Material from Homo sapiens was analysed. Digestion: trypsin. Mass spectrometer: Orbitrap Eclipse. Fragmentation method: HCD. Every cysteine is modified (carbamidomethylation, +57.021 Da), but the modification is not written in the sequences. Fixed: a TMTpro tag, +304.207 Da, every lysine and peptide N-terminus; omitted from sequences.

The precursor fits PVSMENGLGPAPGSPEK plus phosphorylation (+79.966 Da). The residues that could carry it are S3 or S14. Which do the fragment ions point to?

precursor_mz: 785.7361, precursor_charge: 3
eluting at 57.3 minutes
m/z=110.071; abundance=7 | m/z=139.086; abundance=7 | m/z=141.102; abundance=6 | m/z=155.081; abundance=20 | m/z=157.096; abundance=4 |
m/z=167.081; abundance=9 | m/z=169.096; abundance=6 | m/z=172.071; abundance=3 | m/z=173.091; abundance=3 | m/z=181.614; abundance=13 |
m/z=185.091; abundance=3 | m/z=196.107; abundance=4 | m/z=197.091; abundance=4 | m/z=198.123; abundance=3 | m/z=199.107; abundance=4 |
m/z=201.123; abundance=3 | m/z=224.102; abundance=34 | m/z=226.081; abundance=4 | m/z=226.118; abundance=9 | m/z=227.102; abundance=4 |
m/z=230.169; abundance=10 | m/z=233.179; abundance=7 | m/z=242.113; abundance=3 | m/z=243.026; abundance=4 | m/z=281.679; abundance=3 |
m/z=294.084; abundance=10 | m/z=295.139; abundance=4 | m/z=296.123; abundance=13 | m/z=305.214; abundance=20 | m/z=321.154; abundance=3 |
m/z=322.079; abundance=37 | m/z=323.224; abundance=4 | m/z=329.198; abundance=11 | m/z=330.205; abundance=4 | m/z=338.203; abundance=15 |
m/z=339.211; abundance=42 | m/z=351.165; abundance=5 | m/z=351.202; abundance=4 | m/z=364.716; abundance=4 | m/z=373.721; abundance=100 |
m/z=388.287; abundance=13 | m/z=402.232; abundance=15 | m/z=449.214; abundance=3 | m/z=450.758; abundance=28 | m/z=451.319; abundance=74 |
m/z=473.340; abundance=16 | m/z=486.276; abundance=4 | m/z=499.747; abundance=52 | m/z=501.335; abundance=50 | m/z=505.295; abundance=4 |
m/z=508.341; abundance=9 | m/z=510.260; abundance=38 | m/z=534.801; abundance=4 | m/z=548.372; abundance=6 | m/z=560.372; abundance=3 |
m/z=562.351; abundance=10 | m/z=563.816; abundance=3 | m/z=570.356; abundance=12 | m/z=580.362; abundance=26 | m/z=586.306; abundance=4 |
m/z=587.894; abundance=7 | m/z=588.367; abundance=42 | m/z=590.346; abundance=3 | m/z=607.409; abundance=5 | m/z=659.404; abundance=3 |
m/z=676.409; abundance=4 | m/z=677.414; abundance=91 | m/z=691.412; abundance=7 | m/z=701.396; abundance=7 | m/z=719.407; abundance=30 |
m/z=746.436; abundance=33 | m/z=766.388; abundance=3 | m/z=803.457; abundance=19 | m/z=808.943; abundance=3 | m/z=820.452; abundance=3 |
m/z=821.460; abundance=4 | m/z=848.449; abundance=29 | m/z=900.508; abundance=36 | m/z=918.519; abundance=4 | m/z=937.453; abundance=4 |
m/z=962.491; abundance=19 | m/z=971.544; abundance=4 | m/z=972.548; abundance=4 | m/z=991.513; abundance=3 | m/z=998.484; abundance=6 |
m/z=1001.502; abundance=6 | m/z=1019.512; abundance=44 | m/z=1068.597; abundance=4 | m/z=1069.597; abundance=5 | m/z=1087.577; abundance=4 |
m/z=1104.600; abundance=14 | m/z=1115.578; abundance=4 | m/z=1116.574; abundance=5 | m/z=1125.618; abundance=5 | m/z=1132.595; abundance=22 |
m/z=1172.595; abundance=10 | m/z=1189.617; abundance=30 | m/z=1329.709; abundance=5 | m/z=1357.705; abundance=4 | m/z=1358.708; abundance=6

The modified site is S14, giving PVSMENGLGPAPGS[Phospho]PEK. S14 accounts for y6++ at 499.747, b3 at 588.367 and b7 at 1019.512, which S3 cannot do.

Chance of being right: 0.99
What each peak is: 141.102: internal PA-CO | 155.081: internal GP | 169.096: internal PA | 172.071: internal NG | 199.107: internal PE-CO | 226.118: internal GPA | 227.102: internal PE | 281.679: y2-H2O++ | 305.214: tag ion | 322.079: internal PGS[Phospho] | 330.205: y3-H2O++ | 339.211: y3++ | 373.721: y4-H3PO4++ | 402.232: y5-H3PO4++ | 450.758: y6-H3PO4++ | 451.319: y1 | 473.340: a2 | 486.276: y7-H3PO4++ | 499.747: y6++ | 501.335: b2 | 534.801: y8-H3PO4++ | 560.372: a3 | 562.351: y2-H2O | 570.356: b3-H2O | 580.362: y2 | 588.367: b3 | 659.404: y3-H2O | 677.414: y3 | 691.412: a4 | 701.396: b4-H2O | 719.407: b4 | 746.436: y4-H3PO4 | 803.457: y5-H3PO4 | 820.452: a5 | 848.449: b5 | 900.508: y6-H3PO4 | 962.491: b6 | 971.544: y7-H3PO4 | 972.548: y7-H3PO4 isotope | 991.513: a7 | 998.484: y6 | 1001.502: b7-H2O | 1019.512: b7 | 1068.597: y8-H3PO4 | 1069.597: y8-H3PO4 isotope | 1104.600: a8 | 1115.578: b8-NH3 | 1116.574: b8-NH3 isotope | 1125.618: y9-H3PO4 | 1132.595: b8 | 1172.595: b9-NH3 | 1189.617: b9 | 1329.709: a11 | 1357.705: b11 | 1358.708: b11 isotope